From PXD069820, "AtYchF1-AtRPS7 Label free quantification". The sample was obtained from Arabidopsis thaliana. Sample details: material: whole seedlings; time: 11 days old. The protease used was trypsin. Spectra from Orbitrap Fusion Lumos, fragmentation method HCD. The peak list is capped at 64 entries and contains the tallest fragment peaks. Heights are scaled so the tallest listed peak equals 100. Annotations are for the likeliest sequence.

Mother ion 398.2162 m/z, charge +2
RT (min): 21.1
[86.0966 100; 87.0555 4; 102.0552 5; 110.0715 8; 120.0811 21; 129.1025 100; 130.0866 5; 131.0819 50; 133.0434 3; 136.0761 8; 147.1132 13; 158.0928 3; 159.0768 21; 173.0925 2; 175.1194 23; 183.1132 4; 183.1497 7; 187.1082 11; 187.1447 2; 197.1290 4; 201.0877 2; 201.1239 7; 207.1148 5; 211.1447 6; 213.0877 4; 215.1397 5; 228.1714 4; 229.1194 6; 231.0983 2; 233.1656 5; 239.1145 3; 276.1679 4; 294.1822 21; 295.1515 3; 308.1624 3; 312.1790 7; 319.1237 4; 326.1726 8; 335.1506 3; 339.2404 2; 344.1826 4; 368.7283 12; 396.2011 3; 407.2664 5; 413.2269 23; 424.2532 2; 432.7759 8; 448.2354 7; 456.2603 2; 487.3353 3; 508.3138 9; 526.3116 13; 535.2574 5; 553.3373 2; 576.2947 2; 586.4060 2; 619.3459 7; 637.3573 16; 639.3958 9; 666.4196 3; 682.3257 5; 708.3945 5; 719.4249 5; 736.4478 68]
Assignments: 147.11 is y1 +K; 294.18 is y2 +F; 407.27 is y3 +I; 508.31 is y4 +T; 637.36 is y5 +E; 708.39 is y6 +A; 159.08 is b2 +SA; 129.10 is y1-H2O; 130.09 is y1-NH3; 619.35 is y5-H2O; 131.08 is a2; 326.17 is internal ETI-H2O; 344.18 is internal ETI; 86.10 is L/I immonium; 102.06 is E immonium; 120.08 is F immonium
Sequence: SAETIFK
Estimated confidence: 70%
Could also be: SAETLFK [25%]